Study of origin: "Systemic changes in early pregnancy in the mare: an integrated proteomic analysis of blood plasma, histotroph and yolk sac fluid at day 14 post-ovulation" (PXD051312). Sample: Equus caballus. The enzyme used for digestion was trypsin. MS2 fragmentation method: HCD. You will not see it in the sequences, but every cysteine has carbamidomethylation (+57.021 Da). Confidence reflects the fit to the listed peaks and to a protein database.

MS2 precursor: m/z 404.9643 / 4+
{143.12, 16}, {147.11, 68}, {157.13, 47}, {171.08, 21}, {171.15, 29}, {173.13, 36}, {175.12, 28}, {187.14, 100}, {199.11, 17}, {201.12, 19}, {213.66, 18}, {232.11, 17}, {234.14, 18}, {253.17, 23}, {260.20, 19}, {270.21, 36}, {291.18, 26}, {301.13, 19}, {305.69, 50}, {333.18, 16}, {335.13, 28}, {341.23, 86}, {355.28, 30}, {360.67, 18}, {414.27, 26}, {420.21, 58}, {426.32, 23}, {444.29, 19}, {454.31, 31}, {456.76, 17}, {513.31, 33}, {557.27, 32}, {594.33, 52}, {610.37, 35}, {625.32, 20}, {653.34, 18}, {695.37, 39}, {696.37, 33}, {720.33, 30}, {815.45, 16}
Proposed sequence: ALRIINSEYHSGEK 0.99
Theoretical neutral mass: 1615.8318 Da
Mass error: -2.3 ppm
Explained intensity: 32%
Bond coverage: 7 of 13
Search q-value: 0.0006
From protein: Sushi domain containing 2 (SUSD2, F6QE14)
Location: 279-292
Observed mass: 1615.828 Da
Cleavage: one end was not made by the enzyme
Annotation: 147.11 y1+, 157.13 a2+, 333.18 y3+, 341.23 b3+, 360.67 y6++, 420.21 y4+, 426.32 a4+, 454.31 b4+, 557.27 y5+, 720.33 y6+